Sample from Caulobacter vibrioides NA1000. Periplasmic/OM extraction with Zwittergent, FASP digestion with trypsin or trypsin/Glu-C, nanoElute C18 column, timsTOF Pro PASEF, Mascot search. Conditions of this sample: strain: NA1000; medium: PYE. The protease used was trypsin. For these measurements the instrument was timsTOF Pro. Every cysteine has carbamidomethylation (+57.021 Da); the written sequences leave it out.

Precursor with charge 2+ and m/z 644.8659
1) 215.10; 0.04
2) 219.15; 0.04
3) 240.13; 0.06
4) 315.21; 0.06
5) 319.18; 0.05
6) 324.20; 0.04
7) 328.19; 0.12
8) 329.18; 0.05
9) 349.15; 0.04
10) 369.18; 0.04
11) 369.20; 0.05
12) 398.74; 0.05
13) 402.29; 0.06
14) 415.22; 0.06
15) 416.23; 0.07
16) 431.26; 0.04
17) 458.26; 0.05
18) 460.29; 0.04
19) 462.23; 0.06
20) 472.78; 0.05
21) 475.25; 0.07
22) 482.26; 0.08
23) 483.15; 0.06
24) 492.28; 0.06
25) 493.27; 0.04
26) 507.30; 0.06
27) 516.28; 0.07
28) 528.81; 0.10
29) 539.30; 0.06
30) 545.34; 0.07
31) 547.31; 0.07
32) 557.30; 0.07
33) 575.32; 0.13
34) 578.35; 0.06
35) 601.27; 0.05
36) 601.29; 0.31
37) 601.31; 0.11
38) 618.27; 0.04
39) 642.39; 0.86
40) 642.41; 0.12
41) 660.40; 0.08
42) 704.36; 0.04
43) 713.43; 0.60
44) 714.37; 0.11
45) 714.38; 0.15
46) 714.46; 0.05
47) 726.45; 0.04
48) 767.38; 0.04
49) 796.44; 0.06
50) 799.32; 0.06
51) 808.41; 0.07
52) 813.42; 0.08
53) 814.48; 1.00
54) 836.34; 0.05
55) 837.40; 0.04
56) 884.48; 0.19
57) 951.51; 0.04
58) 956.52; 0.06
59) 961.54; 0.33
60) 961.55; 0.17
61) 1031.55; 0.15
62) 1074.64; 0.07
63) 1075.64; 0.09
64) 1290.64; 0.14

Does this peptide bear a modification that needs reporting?
No, nothing to report.

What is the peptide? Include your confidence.
  DVLFTAPSGLIR [secure, 99%]

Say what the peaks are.
215.10 is b2; 328.19 is b3; 398.74 is y8-H2O++; 475.25 is b4; 528.81 is y10-H2O++; 545.34 is y5; 578.35 is y11-H2O++; 642.39 is y6; 713.43 is y7; 813.42 is b8-H2O; 814.48 is y8; 961.55 is y9; 1074.64 is y10; 1075.64 is y10 isotope

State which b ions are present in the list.
b2, b3 and b4.

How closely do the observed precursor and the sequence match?
The mass error is -1.1 ppm, as the calculated m/z is 644.8666.

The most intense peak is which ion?
m/z 814.48 is y8: the last 8 residues (TAPSGLIR), charge 1+.